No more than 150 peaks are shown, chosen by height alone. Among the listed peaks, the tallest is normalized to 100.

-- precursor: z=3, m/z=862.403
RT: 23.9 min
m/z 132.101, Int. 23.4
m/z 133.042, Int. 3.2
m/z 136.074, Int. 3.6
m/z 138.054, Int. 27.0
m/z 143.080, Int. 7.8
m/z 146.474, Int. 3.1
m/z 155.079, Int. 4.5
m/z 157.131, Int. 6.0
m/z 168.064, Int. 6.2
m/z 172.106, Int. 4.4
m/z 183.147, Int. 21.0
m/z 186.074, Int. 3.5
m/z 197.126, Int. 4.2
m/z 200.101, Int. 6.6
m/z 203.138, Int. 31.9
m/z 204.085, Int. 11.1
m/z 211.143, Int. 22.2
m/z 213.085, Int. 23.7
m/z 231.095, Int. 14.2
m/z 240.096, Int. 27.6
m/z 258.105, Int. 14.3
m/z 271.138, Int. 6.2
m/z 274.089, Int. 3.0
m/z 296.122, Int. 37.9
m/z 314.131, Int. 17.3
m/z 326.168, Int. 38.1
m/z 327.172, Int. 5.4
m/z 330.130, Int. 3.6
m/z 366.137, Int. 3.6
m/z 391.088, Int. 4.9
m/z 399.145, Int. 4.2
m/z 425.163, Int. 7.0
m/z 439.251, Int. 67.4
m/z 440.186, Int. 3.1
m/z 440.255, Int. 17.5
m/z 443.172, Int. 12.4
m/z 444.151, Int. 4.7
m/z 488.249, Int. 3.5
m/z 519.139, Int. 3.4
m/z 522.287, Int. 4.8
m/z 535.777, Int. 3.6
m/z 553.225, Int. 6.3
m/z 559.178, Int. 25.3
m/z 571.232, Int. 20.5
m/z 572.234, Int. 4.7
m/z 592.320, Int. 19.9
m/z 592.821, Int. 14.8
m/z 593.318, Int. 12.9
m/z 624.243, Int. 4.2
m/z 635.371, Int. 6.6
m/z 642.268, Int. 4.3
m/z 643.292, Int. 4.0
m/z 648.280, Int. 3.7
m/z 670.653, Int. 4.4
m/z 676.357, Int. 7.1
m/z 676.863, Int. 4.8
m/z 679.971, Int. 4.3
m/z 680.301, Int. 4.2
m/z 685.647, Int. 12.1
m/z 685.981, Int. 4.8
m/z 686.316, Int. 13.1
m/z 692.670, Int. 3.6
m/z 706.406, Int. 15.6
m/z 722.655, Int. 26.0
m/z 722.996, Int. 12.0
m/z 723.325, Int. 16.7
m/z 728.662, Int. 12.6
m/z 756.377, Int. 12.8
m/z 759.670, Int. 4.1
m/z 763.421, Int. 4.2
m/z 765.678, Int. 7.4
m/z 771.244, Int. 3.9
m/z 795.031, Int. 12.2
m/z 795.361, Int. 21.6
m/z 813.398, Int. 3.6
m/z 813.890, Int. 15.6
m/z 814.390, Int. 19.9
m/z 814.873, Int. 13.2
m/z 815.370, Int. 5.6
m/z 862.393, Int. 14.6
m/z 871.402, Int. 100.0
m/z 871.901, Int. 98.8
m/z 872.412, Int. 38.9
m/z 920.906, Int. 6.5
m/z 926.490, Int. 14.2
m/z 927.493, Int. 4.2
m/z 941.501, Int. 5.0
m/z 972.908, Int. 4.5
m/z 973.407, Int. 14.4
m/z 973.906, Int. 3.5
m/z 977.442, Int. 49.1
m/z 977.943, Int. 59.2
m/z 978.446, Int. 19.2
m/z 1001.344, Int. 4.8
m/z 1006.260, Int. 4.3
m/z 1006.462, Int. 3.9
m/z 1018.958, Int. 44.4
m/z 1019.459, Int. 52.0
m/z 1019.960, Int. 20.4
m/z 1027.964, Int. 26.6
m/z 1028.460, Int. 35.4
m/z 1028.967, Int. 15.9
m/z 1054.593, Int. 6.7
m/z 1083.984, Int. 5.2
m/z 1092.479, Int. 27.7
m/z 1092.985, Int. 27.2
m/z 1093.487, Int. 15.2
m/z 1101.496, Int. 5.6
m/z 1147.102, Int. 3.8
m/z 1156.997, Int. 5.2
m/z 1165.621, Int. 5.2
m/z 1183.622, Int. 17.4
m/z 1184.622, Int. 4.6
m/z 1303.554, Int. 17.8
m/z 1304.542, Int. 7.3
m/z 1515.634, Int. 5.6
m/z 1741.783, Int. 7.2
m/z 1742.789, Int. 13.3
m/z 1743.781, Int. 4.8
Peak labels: 871.402 is b16++, 871.901 is b16++ isotope, 439.251 is b4, 977.943 is b18++ isotope, 1019.459 is b19-H2O++ isotope, 977.442 is b18++, 1018.958 is b19-H2O++, 326.168 is internal PLD, 296.122 is internal PDT-H2O, 1028.460 is b19++ isotope, 203.138 is y2, 1092.479 is b20++, 240.096 is internal EQ-H2O, 1092.985 is b20++ isotope, 1027.964 is b19++, 559.178 is internal PAC[Carbamidomethyl]DD, 213.085 is internal DP, 132.101 is y1, 211.143 is b2, 183.147 is a2, 571.232 is internal PDTEQ, 1019.960 is b19-H2O++ 2nd isotope, 592.320 is b11++, 814.390 is b15++ isotope, 978.446 is b18++ 2nd isotope, 440.255 is b4 isotope, 1183.622 is b11, 314.131 is internal PDT, 1028.967 is b19++ 2nd isotope, 813.890 is b15++, 706.406 is b7, 1093.487 is b20++ 2nd isotope, 592.821 is b11++ isotope, 258.105 is internal EQ, 926.490 is b9, 231.095 is internal TE, 1742.789 is b16 isotope, 593.318 is b11++ 2nd isotope, 756.377 is b14++, 443.172 is internal PDTE, 143.080 is internal AA, 1741.783 is b16, 676.357 is b13++, 1054.593 is b10, 200.101 is internal QA, 635.371 is b6, 271.138 is internal QAA, 327.172 is internal PLD isotope, 1083.984 is b20-NH3++, 1165.621 is b11-H2O, 391.088 is internal C[Carbamidomethyl]DD, 522.287 is internal PLDPV, 676.863 is b13++ isotope, 1743.781 is b16 2nd isotope, 444.151 is internal PAC[Carbamidomethyl]D, 572.234 is internal PDTEQ isotope, 1184.622 is b11 isotope, 172.106 is internal QA-CO, 642.268 is internal PDTEQA, 763.421 is b8, 927.493 is b9 isotope, 197.126 is internal PV, 136.074 is imm. Y, 488.249 is internal PVAGY, 133.042 is imm. C(cam)
Putative peptide: IPLDPVAGYKEPAC[Carbamidomethyl]DDPDTEQAAL
Match confidence: 95%
Mods: carbamidomethylation on C14
Monoisotopic mass: 2584.2003 Da
Organism: Bos taurus
Cleavage: one end was not made by the enzyme

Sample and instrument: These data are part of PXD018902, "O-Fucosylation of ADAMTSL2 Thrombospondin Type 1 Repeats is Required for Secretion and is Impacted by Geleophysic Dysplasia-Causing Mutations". The sample was sourced from Mus musculus. Ni-NTA-purified ADAMTSL2-Myc-6xHis denatured in urea, reduced with TCEP, alkylated with iodoacetamide, digested with trypsin or chymotrypsin, ZipTip desalted; nano-LC C18 30 min gradient, Q Exactive positive mode, top-10 HCD data-dependent MS/MS. Experimental condition: strain: HEK293T (expression host); material: purified recombinant ADAMTSL2-Myc-6xHis protein. Peptides were produced with chymotrypsin as the protease. The mass spectrometer used was Q Exactive, with HCD as the fragmentation method.